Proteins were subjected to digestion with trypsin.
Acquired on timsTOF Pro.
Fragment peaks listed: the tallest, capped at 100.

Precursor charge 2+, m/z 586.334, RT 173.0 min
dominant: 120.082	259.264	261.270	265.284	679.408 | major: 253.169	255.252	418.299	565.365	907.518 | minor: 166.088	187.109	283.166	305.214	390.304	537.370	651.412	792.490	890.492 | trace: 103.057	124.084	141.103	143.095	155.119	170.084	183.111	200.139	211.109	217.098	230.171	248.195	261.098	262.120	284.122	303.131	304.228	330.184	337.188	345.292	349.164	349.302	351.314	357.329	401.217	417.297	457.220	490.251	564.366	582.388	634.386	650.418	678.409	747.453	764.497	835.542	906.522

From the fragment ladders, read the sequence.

The precursor ion at m/z 586.334 carries charge 2+, so its neutral mass is 1170.653 Da.

b ions: N-terminus first, starting mass one proton (1.007):
b1 418.299: +417.292 = L/I with the terminal +304.21
b2 565.365: +147.066 = F
b3 679.408: +114.043 = N
b4 792.490: +113.082 = L/I
b5 907.518: +115.028 = D
Spacing between the final b ion and MH+ minus water: 246.13 = a gap that could be F + V

Sequence with mass gaps: [+304.2071]-LFNLD[246.13 Da]. Leu and Ile weigh the same, so both are written L.

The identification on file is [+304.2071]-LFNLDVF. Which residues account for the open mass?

The gap of 246.13 is VF, calculated 246.137.
Calculated mass 1170.661 Da; observed 1170.653 Da.

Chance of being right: 98%
Annotation: [(120.082, "imm. F"), (166.088, "y1"), (262.120, "int FN"), (305.214, "intact tag"), (390.304, "a1"), (418.299, "b1"), (537.370, "a2"), (565.365, "b2"), (651.412, "a3"), (679.408, "b3"), (764.497, "a4"), (792.490, "b4"), (890.492, "b5-NH3"), (907.518, "b5")]